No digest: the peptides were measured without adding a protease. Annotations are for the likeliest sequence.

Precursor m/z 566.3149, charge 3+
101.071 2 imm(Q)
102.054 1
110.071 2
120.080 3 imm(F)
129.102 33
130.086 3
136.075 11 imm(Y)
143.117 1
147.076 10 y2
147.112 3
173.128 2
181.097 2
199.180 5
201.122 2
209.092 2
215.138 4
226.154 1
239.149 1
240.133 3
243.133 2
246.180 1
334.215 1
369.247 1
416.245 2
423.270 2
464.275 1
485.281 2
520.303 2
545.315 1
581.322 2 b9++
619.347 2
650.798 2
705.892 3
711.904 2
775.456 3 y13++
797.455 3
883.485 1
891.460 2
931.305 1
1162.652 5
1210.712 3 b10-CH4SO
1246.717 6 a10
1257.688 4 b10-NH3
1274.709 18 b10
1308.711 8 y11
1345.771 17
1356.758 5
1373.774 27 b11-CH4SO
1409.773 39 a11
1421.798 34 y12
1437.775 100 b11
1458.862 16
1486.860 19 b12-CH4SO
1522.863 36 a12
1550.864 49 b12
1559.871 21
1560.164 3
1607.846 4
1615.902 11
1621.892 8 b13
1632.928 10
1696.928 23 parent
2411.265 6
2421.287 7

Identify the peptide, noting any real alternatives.
- M[+15.9949]KLFRAQRNLYIAG (prob. 0.99)

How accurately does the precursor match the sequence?
-0.8 ppm, based on a calculated m/z of 566.3154.

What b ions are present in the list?
b9, b10, b11, b12 and b13.